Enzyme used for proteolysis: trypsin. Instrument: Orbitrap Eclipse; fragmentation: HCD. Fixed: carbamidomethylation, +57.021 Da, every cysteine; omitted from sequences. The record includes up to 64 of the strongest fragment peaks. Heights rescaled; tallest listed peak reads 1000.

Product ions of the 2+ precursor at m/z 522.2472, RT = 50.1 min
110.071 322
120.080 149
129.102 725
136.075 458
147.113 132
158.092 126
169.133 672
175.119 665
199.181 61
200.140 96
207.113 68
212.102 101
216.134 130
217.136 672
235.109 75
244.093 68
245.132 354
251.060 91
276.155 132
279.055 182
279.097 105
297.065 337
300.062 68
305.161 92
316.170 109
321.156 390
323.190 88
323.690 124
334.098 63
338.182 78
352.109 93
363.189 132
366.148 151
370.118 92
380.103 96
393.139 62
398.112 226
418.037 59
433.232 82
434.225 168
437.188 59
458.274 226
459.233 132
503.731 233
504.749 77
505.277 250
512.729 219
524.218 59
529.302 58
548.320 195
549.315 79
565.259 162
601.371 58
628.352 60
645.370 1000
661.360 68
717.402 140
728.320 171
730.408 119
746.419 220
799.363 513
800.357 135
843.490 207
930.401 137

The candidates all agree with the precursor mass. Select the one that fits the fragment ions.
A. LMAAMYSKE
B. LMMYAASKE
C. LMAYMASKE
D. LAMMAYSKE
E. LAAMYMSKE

Selected: C, LMAYMASKE.

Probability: 99%
Fragment ions:
ion	m/z
imm(Y)	136.075
a2	217.136
b2	245.132
y2	276.155
b3	316.170
y3	363.189
int. MAY	366.148
y4	434.225
int. AYMA	437.188
y5	565.259
y6	728.320
y7	799.363
y8	930.401